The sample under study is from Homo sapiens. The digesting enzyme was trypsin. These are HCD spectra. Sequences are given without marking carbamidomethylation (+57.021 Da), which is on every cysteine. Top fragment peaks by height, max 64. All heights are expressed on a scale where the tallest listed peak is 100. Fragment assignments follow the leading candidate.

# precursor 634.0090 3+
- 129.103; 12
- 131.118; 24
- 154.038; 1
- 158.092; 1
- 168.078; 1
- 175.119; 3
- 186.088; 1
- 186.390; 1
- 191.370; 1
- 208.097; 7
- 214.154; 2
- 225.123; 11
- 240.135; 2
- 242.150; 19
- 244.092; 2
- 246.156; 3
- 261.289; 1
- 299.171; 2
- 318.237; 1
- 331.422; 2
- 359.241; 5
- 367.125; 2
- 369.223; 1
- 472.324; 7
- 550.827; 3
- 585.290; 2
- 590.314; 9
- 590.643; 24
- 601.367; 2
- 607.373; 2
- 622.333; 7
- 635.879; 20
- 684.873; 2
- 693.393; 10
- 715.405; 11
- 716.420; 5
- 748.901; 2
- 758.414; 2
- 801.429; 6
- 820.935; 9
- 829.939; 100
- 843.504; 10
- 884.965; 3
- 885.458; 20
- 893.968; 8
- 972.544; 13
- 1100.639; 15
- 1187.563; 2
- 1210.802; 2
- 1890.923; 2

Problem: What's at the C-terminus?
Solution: Arginine [R].

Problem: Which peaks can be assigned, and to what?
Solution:
158.092 y1-NH3
175.119 y1
186.088 internal QG
214.154 a2
225.123 b2-NH3
242.150 b2
244.092 internal NE
246.156 y2
299.171 b3
359.241 y3
472.324 y4
550.827 y9++
601.367 y5
607.373 y10++
635.879 y11++
684.873 y12-NH3++
693.393 y12++
715.405 y6
748.901 y13-H2O++
801.429 y14++
820.935 y15-H2O++
829.939 y15++
843.504 y7
884.965 y16-H2O++
885.458 y16-NH3++
893.968 y16++
972.544 y8
1100.639 y9

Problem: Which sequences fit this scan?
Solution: LQGSEDGLKEKNEIIAR (prob. 99%)

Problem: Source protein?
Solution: RUN and FYVE domain-containing protein 2 (RUFY2, Q8WXA3), residues 368 to 384.

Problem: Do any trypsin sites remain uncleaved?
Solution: Cleavage did not occur after K9 and K11; the total is 2.